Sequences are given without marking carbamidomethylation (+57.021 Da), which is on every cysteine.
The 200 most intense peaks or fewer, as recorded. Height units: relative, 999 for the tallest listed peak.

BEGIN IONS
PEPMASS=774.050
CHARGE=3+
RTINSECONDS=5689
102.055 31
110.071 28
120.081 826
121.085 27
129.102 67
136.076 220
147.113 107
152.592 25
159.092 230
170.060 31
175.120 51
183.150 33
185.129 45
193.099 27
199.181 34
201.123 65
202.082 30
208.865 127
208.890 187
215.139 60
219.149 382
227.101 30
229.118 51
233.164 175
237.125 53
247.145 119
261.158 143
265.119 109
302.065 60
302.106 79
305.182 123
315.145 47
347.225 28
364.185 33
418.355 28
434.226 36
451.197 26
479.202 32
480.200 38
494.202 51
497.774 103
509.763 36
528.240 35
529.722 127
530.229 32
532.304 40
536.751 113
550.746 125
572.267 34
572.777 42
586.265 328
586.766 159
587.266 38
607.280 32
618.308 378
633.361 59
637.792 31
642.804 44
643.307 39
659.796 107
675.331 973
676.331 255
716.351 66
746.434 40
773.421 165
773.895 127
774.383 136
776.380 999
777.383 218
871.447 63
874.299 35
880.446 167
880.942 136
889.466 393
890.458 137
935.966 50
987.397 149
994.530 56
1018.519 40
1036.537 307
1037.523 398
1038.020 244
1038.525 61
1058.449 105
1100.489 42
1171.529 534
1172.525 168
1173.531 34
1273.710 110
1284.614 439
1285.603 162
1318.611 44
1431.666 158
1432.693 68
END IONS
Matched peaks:
147.113 → y1 +K
305.182 → y3 +SA
434.226 → y4 +E
618.308 → y6 +PS
675.331 → y7 +G
776.380 → y8 +T
889.466 → y9 +L
1036.537 → y10 +F
229.118 → b2 +LD
987.397 → b8
494.202 → b8++
1100.489 → b9 +L
550.746 → b9++
1171.529 → b10 +A
586.265 → b10++
1284.614 → b11 +L
642.804 → b11++
1431.666 → b12 +F
716.351 → b12++
129.102 → y1-H2O
871.447 → y9-H2O
1018.519 → y10-H2O
509.763 → y10-H2O++
1037.523 → y19-H2O++
201.123 → a2
185.129 → LA internal
215.139 → LT internal
233.164 → LF-CO internal
261.158 → LF internal
102.055 → imm. E
120.081 → imm. F
121.085 → imm. F isotope
586.766 → b10++ isotope
587.266 → b10++ 2nd isotope
643.307 → b11++ isotope
676.331 → y7 isotope
777.383 → y8 isotope
1038.020 → y19-H2O++ isotope
1038.525 → y19-H2O++ 2nd isotope
1172.525 → b10 isotope
1173.531 → b10 2nd isotope
Proposed peptides: {"LDEDDRNELALFLTGPSESAK": 0.99}
Formula: C99H158N26O38; Monoisotopic mass: 2319.1230 Da; Share of listed intensity explained: 66%; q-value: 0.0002; Order not shown by the fragments: L1-D2, E3-E8, P16-S17, S19-A20

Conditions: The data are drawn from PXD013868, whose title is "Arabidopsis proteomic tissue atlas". Species: Arabidopsis thaliana. Tissues homogenized, trypsin digested; full proteome fractionated by hydrophilic strong anion exchange (24 fractions), phosphopeptides IMAC-enriched and basic RP fractionated; native SEC (Superose 6, 80 fractions); DDA on Q Exactive HF. Experimental condition: strain: Columbia-0; genotype: wild type. The proteins underwent trypsin digestion. Fragmentation by HCD; spectra measured on Q Exactive HF.